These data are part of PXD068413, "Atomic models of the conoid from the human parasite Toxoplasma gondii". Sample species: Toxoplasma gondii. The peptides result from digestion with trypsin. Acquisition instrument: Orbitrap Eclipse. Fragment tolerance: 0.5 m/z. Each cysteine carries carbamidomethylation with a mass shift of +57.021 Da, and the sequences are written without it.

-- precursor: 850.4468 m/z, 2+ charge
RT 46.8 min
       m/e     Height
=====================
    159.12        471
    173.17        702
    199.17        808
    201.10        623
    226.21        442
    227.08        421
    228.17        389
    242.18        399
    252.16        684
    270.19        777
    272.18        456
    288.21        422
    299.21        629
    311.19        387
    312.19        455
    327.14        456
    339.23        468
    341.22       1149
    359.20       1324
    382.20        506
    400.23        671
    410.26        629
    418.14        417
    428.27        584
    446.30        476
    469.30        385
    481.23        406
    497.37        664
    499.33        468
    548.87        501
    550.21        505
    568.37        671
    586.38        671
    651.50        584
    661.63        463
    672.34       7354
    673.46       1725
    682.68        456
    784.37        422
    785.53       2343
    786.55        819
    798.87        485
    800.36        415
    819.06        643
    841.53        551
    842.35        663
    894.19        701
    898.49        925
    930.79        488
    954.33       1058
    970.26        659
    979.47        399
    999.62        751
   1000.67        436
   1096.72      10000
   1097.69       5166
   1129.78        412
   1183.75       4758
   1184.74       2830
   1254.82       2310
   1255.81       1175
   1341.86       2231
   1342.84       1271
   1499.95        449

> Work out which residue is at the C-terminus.
It is arginine (R).

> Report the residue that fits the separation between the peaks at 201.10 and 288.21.
It works out to 87.11, which fits serine (S) (residue mass 87.03).

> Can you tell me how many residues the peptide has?
It has 17 residues.

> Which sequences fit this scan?
1) VTSASASPTLLPSESPR (secure, 99%)

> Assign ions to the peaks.
173.17: a2+
201.10: b2+
270.19: b3-H2O+
272.18: y2+
288.21: b3+
341.22: b4-H2O+ or y3-H2O+
359.20: b4+ or y3+
428.27: b5-H2O+
446.30: b5+
499.33: b6-H2O+
548.87: y10++
586.38: b7-H2O+
672.34: y6+
673.46: y6+ M+1
785.53: y7+
786.55: y7+ M+1
841.53: parent-H2O++
898.49: y8+
999.62: y9+
1096.72: y10+
1097.69: y10+ M+1
1183.75: y11+
1184.74: y11+ M+1
1254.82: y12+
1255.81: y12+ M+1
1341.86: y13+
1342.84: y13+ M+1
1499.95: y15+

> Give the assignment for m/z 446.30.
Ion b5+ is the peak at m/z 446.30: the first 5 residues (VTSAS), charge 1+.

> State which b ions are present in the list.
b2, b3 and b5.

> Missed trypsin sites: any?
Zero.